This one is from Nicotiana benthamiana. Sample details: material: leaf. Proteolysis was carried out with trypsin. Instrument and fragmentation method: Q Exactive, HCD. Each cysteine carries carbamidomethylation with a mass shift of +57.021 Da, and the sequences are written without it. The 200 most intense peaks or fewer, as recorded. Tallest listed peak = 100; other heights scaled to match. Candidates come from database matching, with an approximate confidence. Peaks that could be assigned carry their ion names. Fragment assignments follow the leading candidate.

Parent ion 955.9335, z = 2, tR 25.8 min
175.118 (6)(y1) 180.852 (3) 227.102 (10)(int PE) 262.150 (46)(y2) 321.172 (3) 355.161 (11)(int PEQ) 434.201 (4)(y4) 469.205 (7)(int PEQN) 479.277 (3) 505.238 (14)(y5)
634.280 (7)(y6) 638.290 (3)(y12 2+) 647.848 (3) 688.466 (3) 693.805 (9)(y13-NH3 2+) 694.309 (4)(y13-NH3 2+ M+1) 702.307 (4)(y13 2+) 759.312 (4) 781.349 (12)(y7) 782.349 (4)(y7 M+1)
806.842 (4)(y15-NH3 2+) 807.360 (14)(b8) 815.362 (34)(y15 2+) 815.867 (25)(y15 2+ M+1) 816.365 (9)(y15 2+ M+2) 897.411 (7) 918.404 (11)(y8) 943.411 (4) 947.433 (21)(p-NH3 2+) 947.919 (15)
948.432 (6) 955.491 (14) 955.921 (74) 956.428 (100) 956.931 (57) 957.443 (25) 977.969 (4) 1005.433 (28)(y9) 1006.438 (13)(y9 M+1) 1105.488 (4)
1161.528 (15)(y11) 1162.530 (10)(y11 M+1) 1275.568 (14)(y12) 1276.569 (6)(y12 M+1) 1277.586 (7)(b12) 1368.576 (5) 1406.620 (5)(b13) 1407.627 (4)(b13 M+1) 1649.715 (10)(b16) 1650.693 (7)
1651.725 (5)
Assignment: [Gln->pyro-Glu]-QGLPEQNGVSHFEAGDSR - very strong
Molecular formula: C80H119N25O30 | Calculated mass: 1909.8555 Da | Mass error: -1.6 ppm | Bond coverage: 13 of 17 | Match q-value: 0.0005 | Order not fixed by the main ion series: Q1-L3, P4-E5, G15-D16